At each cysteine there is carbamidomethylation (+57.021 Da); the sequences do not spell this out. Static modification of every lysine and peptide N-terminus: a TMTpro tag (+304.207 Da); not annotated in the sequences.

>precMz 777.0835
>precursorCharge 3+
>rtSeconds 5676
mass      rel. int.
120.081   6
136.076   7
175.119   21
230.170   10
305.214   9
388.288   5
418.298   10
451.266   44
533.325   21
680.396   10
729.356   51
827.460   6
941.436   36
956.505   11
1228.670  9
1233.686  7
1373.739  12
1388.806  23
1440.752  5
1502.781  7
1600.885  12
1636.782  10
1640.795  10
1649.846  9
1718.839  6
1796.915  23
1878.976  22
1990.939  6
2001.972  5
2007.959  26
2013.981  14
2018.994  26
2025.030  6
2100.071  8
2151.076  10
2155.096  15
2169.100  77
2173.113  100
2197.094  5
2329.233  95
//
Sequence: LDFFEKPDYDYLR, probability 0.99
PTMs: only the fixed ones; Monoisotopic mass: 2328.2287 Da; Mass error: -0.0 ppm; Explained intensity: 55%; Backbone bonds with an ion: 9 of 12; Observed mass: 2328.229 Da; Residues the ladder does not order: P7-D8, Y9-D10, Y11-L12
Peak labels: immonium F = 120.08, immonium Y = 136.08, y1 = 175.12, tag ion = 305.21, b1 = 418.30, y3 = 451.27, b2 = 533.33, b3 = 680.40, y5 = 729.36, b4 = 827.46, y7 = 941.44, b5 = 956.51, y8 = 1373.74, b6 = 1388.81, y9 = 1502.78, b8 = 1600.89, y10 = 1649.85, y11 = 1796.92, b10 = 1878.98, b11-NH3 = 2025.03, prec = 2329.23

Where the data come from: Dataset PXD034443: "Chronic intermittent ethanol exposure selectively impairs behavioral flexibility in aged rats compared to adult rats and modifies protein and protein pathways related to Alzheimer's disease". Sample species: Rattus norvegicus. Recorded for this sample: material: hippocampus; time: young adult (8 weeks old at start); tmt mix: ethanol gavage and water gavage rats; fraction: 8. The proteins underwent trypsin digestion. Instrument used: Q Exactive HF.